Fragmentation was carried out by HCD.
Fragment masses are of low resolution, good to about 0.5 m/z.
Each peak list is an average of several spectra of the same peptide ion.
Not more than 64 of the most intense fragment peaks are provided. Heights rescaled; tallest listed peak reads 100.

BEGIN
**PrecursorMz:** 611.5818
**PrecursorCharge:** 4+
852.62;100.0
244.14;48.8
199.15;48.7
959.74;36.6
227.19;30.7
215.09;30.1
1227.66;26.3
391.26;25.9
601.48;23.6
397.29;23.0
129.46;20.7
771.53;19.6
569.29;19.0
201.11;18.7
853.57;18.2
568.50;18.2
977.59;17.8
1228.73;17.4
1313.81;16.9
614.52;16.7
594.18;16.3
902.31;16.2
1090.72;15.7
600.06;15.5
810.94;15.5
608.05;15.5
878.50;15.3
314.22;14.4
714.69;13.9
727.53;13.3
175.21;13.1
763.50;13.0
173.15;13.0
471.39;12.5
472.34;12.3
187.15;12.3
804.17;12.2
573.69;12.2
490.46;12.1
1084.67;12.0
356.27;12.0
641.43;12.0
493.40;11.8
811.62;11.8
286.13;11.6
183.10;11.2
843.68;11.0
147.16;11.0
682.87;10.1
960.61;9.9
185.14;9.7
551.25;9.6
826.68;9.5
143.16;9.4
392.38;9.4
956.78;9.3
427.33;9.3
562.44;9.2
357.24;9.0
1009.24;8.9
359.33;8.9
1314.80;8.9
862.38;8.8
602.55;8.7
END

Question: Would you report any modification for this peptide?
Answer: Yes, list carbamidomethylation on C16.

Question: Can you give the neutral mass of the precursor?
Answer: The expression (m/z − 1.00728) × 4 evaluates to 2442.298 Da.

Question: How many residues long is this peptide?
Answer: Length: 21 residues.

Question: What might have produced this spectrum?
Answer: {"ILEAVDVPELHHLVDC(cam)LVFPK": "99%"}

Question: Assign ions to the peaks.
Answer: 147.16 y1 | 244.14 y2 | 391.26 y3 | 490.46 y4 | 763.50 y6 | 878.50 y7 | 1090.72 y9 | 1227.66 y10 | 614.52 y10^2 | 682.87 y11^2 | 804.17 y13^2 | 852.62 y14^2 | 902.31 y15^2 | 959.74 y16^2 | 1009.24 y17^2 | 227.19 b2 | 356.27 b3 | 427.33 b4 | 641.43 b6 | 600.06 b11-H2O^2 | 199.15 a2 | 977.59 y8 or b17^2 | 392.38 y3 isotope | 1228.73 y10 isotope

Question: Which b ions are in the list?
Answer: b2, b3, b4 and b6.

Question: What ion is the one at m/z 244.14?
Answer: The identity of the m/z 244.14 peak is y2: the last 2 residues (PK), charge 1+.

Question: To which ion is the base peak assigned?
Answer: m/z 852.62 = y14^2; the last 14 residues (PELHHLVDCLVFPK), charge 2+.

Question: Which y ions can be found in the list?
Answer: y1, y2, y3, y4, y6, y7, y9, y10, y11, y13, y14, y15, y16 and y17.